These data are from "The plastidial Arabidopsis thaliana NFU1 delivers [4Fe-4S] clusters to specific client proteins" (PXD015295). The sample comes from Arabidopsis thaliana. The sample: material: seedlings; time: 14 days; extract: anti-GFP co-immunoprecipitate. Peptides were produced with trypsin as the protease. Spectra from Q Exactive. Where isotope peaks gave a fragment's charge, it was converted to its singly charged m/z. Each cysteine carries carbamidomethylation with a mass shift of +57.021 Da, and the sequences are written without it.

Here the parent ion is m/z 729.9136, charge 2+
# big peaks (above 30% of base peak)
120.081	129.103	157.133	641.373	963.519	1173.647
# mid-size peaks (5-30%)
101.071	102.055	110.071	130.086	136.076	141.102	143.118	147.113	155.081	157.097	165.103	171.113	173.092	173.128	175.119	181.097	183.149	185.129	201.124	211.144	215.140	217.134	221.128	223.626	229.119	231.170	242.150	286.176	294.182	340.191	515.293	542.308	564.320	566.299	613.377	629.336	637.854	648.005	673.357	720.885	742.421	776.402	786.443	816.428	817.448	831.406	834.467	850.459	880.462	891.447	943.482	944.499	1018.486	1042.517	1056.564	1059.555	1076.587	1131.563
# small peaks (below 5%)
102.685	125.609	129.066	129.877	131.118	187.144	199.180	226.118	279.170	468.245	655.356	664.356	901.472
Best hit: ALTPLEQGEILFK (prob. 99%)
Modified residues: none
Molecular formula: C68H111N15O20
Theoretical neutral mass: 1457.8130 Da
Precursor mass error: -0.2 ppm
Intensity explained: 41%
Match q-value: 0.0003
Fragment assignments:
| m/z | ion |
|---|---|
| 101.071 | Imm-Q |
| 102.055 | Imm-E |
| 120.081 | Imm-F |
| 129.103 | y1-H2O+ |
| 130.086 | y1-NH3+ |
| 147.113 | y1+ |
| 157.133 | a2+ |
| 185.129 | b2+ |
| 286.176 | b3+ |
| 294.182 | y2+ |
| 468.245 | PLEQ internal |
| 629.336 | y11-NH3++ |
| 637.854 | y11++ |
| 817.448 | y7-NH3+ |
| 834.467 | y7+ |
| 963.519 | y8+ |
| 1059.555 | y9-NH3+ |
| 1076.587 | y9+ |
| 1173.647 | y10+ |